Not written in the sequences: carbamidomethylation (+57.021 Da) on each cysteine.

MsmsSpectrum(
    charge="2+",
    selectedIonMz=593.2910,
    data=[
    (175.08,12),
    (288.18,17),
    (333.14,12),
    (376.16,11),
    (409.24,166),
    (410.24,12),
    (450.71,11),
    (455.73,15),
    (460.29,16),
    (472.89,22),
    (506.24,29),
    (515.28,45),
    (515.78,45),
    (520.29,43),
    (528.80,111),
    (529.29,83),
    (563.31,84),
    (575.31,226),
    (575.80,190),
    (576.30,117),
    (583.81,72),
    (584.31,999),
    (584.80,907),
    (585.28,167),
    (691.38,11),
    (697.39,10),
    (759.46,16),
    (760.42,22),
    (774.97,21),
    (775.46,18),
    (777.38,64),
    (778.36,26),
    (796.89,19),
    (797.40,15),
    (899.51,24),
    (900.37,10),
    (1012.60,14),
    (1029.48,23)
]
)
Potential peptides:
- ERRYGDFSR (confidence 0.99)
Mods: none
Molecular formula: C50H76N18O16
Calculated monoisotopic mass: 1184.5687 Da
Precursor error: -1.0 ppm
Share of listed intensity explained: 41%
Bond coverage: 3 of 8
Species: Acidithiobacillus caldus
Measured neutral mass: 1184.567 Da
Order not shown by the fragments: R2-D6, F7-S8
Identified fragments:
175.08 → y1
409.24 → y3
410.24 → y3 13C
506.24 → y4-H2O
528.80 → y8^2
563.31 → y5-H2O
584.31 → parent-H2O^2
760.42 → b6-NH3
777.38 → b6
778.36 → b6 13C

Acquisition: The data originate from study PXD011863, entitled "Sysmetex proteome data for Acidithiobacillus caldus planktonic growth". The sample comes from Acidithiobacillus caldus. Sample details: material: planktonic cells. The enzyme used for digestion was trypsin. MS/MS acquired on LTQ Orbitrap Elite. Fragment m/z values are accurate only to about 0.5.